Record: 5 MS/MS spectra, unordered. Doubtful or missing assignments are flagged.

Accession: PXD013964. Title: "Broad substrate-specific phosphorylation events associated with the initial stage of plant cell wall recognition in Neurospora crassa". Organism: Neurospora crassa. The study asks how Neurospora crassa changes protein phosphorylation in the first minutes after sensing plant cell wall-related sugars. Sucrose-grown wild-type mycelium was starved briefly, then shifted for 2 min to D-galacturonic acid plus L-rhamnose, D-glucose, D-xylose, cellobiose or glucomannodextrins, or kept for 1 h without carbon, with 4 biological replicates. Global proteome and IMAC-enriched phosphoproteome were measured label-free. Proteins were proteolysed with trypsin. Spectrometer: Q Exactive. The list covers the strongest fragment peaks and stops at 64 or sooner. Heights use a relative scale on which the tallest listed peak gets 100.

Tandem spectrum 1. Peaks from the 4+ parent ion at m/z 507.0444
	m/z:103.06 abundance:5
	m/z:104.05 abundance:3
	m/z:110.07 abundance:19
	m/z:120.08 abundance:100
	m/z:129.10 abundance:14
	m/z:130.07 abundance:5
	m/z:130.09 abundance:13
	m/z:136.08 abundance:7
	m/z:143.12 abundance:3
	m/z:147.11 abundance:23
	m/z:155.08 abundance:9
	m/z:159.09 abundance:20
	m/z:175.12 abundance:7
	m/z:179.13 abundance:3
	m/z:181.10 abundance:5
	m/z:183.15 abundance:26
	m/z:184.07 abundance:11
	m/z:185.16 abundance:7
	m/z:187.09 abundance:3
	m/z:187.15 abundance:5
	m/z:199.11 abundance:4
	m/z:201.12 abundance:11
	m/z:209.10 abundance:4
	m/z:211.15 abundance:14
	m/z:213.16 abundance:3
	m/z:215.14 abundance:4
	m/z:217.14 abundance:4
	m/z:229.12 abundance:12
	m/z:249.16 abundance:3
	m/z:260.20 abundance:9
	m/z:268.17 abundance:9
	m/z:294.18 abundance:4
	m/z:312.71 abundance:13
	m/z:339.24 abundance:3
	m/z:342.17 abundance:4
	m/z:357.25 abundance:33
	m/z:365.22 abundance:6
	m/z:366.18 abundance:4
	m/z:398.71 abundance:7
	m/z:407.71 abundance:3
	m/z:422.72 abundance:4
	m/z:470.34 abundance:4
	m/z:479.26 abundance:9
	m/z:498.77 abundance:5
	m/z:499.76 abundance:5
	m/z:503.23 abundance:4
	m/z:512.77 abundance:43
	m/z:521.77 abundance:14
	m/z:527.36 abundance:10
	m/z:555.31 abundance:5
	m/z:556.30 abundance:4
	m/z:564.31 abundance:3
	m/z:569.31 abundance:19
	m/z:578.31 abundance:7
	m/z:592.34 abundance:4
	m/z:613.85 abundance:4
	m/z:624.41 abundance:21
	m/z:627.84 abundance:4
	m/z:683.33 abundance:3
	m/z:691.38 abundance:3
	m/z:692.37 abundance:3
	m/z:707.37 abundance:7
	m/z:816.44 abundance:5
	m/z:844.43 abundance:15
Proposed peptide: DLIHIDHPTLVFPGLPIK
ID confidence: near certain
Precursor error: +1.3 ppm
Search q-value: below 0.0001
Organism: Neurospora crassa
Marked peaks: 110.07 immonium H, 120.08 immonium F, 129.10 y1-H2O, 130.09 y1-NH3, 147.11 y1, 155.08 internal PG, 179.13 y3²⁺, 181.10 internal PT-H2O, 183.15 internal LP-CO, 185.16 internal LV-CO, 187.15 internal TL-CO, 199.11 internal PT, 201.12 a2, 211.15 internal LP, 213.16 internal LV, 215.14 internal TL, 229.12 b2, 260.20 y2, 268.17 internal PGL, 312.71 y6²⁺, 339.24 y3-H2O, 357.25 y3, 365.22 internal PGLP, 366.18 internal HID, 422.72 b7²⁺, 470.34 y4, 479.26 b4, 503.23 internal HIDH, 512.77 b9-H2O²⁺, 521.77 b9²⁺, 527.36 y5, 569.31 b10-H2O²⁺, 578.31 b10²⁺, 592.34 b5, 624.41 y6, 627.84 b11²⁺, 692.37 b12-H2O²⁺, 707.37 b6, 816.44 a7, 844.43 b7

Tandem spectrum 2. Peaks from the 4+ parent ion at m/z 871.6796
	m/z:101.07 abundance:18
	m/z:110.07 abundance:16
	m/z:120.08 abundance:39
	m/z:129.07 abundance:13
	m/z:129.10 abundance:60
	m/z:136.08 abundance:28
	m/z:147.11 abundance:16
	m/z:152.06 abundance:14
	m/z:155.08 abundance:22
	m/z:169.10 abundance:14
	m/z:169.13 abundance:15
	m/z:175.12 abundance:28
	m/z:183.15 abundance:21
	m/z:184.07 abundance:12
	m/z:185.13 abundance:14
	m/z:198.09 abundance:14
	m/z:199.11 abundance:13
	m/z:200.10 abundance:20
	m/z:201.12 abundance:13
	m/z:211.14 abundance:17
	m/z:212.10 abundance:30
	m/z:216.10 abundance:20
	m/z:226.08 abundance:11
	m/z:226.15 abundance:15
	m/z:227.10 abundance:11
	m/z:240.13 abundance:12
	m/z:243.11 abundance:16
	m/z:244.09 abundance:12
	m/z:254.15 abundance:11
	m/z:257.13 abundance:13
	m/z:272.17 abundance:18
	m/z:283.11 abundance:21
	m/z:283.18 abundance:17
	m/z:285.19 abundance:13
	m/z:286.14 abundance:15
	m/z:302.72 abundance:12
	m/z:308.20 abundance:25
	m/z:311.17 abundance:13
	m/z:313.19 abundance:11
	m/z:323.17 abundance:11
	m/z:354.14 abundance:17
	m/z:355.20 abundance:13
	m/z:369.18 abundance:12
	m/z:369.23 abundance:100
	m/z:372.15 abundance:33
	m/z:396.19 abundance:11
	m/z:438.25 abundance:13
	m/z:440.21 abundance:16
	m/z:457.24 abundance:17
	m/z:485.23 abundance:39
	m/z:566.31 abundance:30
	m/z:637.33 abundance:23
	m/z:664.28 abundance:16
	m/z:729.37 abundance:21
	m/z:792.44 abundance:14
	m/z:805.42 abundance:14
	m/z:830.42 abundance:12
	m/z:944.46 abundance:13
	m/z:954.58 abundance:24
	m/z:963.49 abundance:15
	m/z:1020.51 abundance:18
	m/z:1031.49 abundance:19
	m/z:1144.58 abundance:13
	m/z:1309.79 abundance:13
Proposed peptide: GDAGALPPLPGAGSQSAGPGVSALAAALSNTYGAS[Phospho]PPR
ID confidence: very likely
Precursor error: +1.8 ppm
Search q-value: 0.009
Organism: Neurospora crassa
Marked peaks: 101.07 immonium Q, 136.08 immonium Y, 175.12 y1, 200.10 internal AGA, 212.10 internal GPG, 216.10 a3, 226.08 b3-H2O, 244.09 b3, 254.15 internal PGV, 272.17 y2, 283.11 b4-H2O, 308.20 internal LPP, 311.17 internal GPGV, 313.19 internal AGAL, 354.14 b5-H2O, 369.23 y3, 372.15 b5, 438.25 y4-H3PO4, 457.24 a6, 485.23 b6, 566.31 y6-H3PO4, 664.28 y6, 729.37 y7-H3PO4, 792.44 b9, 830.42 y8-H3PO4, 944.46 y9-H3PO4, 1031.49 y10-H3PO4, 1144.58 y11-H3PO4

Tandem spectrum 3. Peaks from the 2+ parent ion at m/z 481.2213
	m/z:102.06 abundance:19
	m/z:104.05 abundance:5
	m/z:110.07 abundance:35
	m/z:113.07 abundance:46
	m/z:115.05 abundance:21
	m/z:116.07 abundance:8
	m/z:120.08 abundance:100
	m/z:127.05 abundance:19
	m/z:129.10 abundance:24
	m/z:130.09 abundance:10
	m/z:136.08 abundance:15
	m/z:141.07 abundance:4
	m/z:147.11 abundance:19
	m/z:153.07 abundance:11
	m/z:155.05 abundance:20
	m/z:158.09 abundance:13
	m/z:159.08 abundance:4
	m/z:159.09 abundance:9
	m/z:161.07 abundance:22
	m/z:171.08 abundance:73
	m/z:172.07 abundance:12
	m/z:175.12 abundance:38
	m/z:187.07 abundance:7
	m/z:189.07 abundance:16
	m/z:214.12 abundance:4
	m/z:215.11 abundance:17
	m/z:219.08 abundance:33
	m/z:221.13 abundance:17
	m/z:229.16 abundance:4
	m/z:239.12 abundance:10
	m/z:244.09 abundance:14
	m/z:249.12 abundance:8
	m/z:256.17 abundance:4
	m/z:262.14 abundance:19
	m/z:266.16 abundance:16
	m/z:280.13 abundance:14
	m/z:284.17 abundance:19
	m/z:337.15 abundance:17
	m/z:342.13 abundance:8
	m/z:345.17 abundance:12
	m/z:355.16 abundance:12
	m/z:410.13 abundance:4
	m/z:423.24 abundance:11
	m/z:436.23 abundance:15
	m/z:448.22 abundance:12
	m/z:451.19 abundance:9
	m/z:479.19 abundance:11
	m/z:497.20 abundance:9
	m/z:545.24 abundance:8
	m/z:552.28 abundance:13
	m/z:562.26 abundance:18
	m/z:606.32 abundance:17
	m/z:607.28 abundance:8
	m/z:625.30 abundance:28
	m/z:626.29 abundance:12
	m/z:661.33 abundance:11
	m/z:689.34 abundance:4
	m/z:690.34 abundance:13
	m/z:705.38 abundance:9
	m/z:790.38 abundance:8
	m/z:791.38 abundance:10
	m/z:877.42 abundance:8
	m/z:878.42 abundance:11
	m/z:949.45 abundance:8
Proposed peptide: GNEVNWDK
ID confidence: very likely
Precursor error: -2.1 ppm
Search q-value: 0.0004
Organism: Neurospora crassa
Marked peaks: 102.06 immonium E, 129.10 y1-H2O, 130.09 y1-NH3, 147.11 y1, 155.05 b2-NH3, 159.09 immonium W, 172.07 b2, 262.14 y2, 448.22 y3, 497.20 b5-NH3, 545.24 y4-NH3, 562.26 y4, 661.33 y5, 790.38 y6

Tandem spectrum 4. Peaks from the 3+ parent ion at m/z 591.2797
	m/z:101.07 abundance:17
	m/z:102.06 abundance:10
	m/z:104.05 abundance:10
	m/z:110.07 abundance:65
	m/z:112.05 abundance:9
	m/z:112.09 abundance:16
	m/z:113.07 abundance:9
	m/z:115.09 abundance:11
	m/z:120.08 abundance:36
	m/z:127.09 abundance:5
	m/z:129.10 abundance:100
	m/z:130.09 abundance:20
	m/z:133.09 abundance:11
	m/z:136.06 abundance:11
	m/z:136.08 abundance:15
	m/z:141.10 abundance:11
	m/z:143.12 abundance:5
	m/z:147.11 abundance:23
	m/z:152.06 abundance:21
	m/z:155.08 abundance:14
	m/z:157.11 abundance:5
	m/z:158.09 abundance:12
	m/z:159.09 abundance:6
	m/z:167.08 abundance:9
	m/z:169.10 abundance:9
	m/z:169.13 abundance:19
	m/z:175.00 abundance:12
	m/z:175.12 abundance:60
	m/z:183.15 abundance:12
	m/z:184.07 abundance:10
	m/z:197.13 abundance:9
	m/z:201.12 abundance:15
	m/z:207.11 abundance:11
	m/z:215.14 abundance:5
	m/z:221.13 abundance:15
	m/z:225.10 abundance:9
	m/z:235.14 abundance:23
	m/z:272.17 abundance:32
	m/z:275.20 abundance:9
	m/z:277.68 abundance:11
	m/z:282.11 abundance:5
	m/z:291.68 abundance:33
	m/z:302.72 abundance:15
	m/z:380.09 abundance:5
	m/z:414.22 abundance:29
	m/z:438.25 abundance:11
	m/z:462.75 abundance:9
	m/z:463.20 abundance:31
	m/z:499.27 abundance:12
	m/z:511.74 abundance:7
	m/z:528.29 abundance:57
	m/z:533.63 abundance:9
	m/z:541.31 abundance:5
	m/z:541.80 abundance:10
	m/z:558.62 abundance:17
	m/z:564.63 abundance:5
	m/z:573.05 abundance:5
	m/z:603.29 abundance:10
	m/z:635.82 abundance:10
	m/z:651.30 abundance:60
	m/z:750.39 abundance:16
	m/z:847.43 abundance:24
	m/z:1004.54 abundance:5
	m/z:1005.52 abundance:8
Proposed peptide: RRSS[Phospho]LMNPVGASSSSR
ID confidence: toss-up
Could also be: RRS[Phospho]SLMNPVGASSSSR (long shot)
Organism: Neurospora crassa
Marked peaks (top candidate): 104.05 immonium M, 112.09 immonium R-NH3, 157.11 b2²⁺, 158.09 y1-NH3, 175.12 y1, 235.14 b4-H3PO4²⁺, 291.68 b5-H3PO4²⁺, 414.22 b7-H3PO4²⁺, 462.75 b8-H3PO4²⁺, 463.20 b7²⁺, 511.74 b8²⁺, 558.62 parent-H3PO4³⁺, 603.29 y12²⁺, 651.30 y7, 750.39 y8, 847.43 y9

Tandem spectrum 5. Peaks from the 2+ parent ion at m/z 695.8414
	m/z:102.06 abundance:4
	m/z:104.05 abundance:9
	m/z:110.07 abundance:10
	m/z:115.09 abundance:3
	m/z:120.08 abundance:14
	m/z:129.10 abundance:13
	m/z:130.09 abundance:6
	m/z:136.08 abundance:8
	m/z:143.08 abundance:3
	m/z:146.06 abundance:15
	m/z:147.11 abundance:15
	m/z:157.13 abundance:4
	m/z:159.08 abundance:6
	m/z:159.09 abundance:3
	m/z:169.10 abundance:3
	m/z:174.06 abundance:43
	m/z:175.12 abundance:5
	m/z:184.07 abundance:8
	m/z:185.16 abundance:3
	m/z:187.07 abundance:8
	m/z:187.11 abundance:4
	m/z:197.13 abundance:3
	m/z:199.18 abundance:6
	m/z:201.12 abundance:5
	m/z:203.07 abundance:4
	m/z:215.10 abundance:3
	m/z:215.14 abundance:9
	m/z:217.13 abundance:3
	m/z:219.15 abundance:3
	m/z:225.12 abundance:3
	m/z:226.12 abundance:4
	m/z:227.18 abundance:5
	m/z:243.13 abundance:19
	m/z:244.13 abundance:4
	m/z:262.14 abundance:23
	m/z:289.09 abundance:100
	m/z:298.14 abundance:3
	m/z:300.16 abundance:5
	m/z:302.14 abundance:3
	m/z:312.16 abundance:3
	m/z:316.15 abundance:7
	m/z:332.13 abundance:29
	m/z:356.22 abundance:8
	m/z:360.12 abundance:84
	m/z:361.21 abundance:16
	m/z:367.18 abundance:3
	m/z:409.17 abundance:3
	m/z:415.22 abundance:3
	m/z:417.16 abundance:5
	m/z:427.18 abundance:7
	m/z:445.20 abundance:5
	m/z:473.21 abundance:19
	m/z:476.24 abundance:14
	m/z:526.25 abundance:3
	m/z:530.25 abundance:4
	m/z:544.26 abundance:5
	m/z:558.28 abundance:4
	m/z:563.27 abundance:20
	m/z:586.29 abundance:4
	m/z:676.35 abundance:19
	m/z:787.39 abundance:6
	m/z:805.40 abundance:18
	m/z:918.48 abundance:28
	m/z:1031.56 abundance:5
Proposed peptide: [Acetyl]-MDAIIELSDVDK
ID confidence: near certain
Precursor error: -1.1 ppm
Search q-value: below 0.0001
Organism: Neurospora crassa
Marked peaks: 102.06 immonium E, 104.05 immonium M, 129.10 y1-H2O, 130.09 y1-NH3, 146.06 a1, 147.11 y1, 159.08 internal DA-CO, 174.06 b1, 187.07 internal DA, 187.11 internal DV-CO, 199.18 internal II-CO, 201.12 internal LS, 203.07 internal SD, 215.10 internal DV, 215.14 internal IE-CO, 225.12 internal IE-H2O, 227.18 internal II, 243.13 internal IE, 244.13 y2-H2O, 262.14 y2, 289.09 b2, 298.14 internal LSD-H2O, 300.16 internal DAI, 302.14 internal SDV, 316.15 internal LSD, 332.13 a3, 356.22 internal IIE, 360.12 b3, 361.21 y3, 415.22 internal LSDV, 417.16 internal SDVD, 445.20 internal ELSD, 473.21 b4, 476.24 y4, 563.27 y5, 586.29 b5, 676.35 y6, 787.39 y7-H2O, 805.40 y7, 918.48 y8, 1031.56 y9